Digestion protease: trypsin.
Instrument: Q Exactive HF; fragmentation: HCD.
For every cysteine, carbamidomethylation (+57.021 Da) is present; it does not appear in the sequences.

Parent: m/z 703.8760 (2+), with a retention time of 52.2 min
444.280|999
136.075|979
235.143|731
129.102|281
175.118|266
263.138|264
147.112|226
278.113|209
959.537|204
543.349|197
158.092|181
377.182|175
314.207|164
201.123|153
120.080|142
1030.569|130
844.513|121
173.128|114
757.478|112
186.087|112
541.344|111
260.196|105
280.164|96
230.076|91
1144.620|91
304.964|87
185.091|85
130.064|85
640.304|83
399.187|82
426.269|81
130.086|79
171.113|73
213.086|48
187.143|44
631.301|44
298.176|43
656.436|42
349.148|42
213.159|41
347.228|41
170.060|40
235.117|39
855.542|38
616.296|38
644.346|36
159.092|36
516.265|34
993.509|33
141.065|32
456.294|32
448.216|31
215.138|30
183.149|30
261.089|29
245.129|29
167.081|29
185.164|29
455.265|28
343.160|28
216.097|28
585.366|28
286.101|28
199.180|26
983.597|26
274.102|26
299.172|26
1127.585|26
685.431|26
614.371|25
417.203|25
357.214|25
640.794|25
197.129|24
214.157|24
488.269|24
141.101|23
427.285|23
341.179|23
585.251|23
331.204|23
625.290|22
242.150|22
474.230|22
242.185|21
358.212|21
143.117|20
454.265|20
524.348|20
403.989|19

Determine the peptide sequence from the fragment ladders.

The precursor at m/z 703.8760 with charge 2+ has a neutral mass of 1405.737 Da.

For the y series, read from the C-terminus and start from water plus a proton (19.018):
y1 147.112: +128.094 = K
y2 260.196: +113.084 = L/I
y3 347.228: +87.032 = S
y4 444.280: +97.052 = P
y5 543.349: +99.069 = V
y6 656.436: +113.087 = L/I
y7 757.478: +101.042 = T
y8 844.513: +87.035 = S
y9 959.537: +115.024 = possibly D
y10 1030.569: +71.032 = A
y11 1144.620: +114.051 = N
The last y ion falls 262.12 short of MH+, which corresponds to a gap that fits V + Y (order open)

b series, read from the N-terminus, starting from a proton (1.007):
b2 263.138: +262.131 = a gap that fits V + Y (order open)
b3 377.182: +114.044 = N
b4 448.216: +71.034 = A

So far the sequence reads [262.131 Da]NA[115.024 Da]STLVPSLK, with masses in place of the unread parts. Any L could be I.

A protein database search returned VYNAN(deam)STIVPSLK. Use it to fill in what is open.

The gap of 262.131 is VY, calculated 262.132.
The gap of 115.024 is N(deam), calculated 115.027.
Its calculated mass is 1405.745 Da, and the precursor gives 1405.737.

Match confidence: confident, 99%
Ion assignments: y4 (444.280); immonium Y (136.075); a2 (235.143); y1-H2O (129.102); b2 (263.138); y1 (147.112); internal-YN (278.113); y9 (959.537); y5 (543.349); internal-NA-CO (158.092); b3 (377.182); internal-TIV (314.207); internal-SL (201.123); y10 (1030.569); y8 (844.513); internal-SL-CO (173.128); y7 (757.478); internal-NA (186.087); y2 (260.196); internal-PSL-H2O (280.164); y11 (1144.620); internal-PS (185.091); y4-H2O (426.269); y1-NH3 (130.086); internal-TI-CO (187.143); internal-PSL (298.176); y6 (656.436); internal-YNA (349.148); internal-IV (213.159); y3 (347.228); b4 (448.216); internal-TI (215.138); b2-H2O (245.129); internal-PS-H2O (167.081); internal-IV-CO (185.164); internal-AN(deam)S (274.102); y11-NH3 (1127.585); internal-VP (197.129); y2-H2O (242.185)